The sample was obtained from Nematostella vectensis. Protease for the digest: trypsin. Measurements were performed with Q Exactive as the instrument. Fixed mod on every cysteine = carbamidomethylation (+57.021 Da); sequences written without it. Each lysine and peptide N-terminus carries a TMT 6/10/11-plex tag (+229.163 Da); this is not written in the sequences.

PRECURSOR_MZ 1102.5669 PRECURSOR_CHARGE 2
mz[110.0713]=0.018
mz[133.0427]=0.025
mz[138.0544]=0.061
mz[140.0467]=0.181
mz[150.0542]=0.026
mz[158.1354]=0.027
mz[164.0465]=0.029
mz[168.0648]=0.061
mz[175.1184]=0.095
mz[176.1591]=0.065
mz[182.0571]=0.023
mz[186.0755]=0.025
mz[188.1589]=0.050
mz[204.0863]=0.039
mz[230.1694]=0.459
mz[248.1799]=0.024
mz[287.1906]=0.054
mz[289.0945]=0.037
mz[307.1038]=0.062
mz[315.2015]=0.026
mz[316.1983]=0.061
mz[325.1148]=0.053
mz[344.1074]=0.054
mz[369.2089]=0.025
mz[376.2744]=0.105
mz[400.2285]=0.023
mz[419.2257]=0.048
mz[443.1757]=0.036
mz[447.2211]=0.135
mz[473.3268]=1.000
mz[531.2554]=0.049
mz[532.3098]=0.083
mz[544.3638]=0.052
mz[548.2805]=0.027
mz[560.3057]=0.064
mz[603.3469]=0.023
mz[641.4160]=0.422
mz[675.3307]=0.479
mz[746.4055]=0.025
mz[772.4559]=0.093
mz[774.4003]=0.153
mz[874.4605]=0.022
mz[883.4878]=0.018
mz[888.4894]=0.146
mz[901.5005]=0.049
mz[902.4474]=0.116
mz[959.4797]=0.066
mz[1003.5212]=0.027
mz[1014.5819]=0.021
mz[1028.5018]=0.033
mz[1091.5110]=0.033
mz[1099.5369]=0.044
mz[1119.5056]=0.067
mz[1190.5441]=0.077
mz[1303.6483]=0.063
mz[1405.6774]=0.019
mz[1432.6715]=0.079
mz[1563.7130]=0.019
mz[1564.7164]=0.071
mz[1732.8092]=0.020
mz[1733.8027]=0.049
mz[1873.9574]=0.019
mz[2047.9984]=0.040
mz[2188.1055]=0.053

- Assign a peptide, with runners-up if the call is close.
  GCIDVQGCAIEMPAPK
Certainty: 99%

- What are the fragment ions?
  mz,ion
133.0427,imm C(cam)
230.1694,tag ion
287.1906,b1
289.0945,internal GCA
376.2744,y1
419.2257,a2
447.2211,b2
473.3268,y2
532.3098,a3
544.3638,y3
560.3057,b3
641.4160,y4
675.3307,b4
746.4055,a5
772.4559,y5
774.4003,b5
883.4878,y6-H2O
901.5005,y6
959.4797,b7
1014.5819,y7
1091.5110,a8
1119.5056,b8
1190.5441,b9
1432.6715,b11
1563.7130,b12

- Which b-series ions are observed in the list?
  b1, b2, b3, b4, b5, b7, b8, b9, b11 and b12.

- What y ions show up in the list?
  y1, y2, y3, y4, y5, y6 and y7.

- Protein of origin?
  Phosphoinositide phospholipase C (NEMVEDRAFT_v1g124290, A7SMY6), residues 323 to 338.